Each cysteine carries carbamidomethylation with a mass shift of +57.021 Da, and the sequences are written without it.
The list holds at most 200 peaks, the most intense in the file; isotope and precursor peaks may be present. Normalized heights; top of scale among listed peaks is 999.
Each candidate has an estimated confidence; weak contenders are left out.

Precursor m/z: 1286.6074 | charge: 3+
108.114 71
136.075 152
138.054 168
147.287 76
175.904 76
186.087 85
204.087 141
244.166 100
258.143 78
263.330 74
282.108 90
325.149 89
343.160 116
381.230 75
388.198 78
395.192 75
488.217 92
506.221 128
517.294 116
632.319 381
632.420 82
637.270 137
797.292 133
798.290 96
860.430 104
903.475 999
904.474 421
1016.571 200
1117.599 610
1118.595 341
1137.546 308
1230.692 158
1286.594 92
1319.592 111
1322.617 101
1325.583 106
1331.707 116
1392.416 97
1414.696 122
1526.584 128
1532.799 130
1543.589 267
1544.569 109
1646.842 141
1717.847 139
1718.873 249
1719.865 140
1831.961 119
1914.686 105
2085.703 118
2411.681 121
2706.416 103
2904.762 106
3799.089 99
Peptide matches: {"EVNYMCPLNSDGYPDSLALAN[Deamidated]NSTLTIGTIDEIQK": 0.60, "EVNYMCPLN[Deamidated]SDGYPDSLALANNSTLTIGTIDEIQK": 0.20, "EVNYMCPLNSDGYPDSLALANN[Deamidated]STLTIGTIDEIQK": 0.10}
The fragments leave the site open.
Source protein: DNA damage-binding protein 1 (DDB1, Q16531)
Residues: 675-709
Observed mass: 3856.800 Da
Interpreted peaks, assuming the first:
- 517.294: y4
- 632.319: y5
- 903.475: y8
- 1016.571: y9
- 1117.599: y10
- 1230.692: y11
- 1532.799: y14
- 1718.873: y16
- 1831.961: y17
- 343.160: b3
- 506.221: b4
- 637.270: b5
- 797.292: b6
- 1543.589: b13
- 258.143: y2-NH3
- 325.149: b3-H2O
- 488.217: b4-H2O
- 1526.584: b13-NH3
- 1286.594: precursor^3+
- 136.075: Y immonium
- 798.290: b6 isotope
- 904.474: y8 isotope
- 1118.595: y10 isotope
- 1719.865: y16 isotope

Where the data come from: The sample analysed here came from Homo sapiens. Conditions of this sample: fraction: 09. Enzyme: trypsin. MS2 fragmentation method: HCD.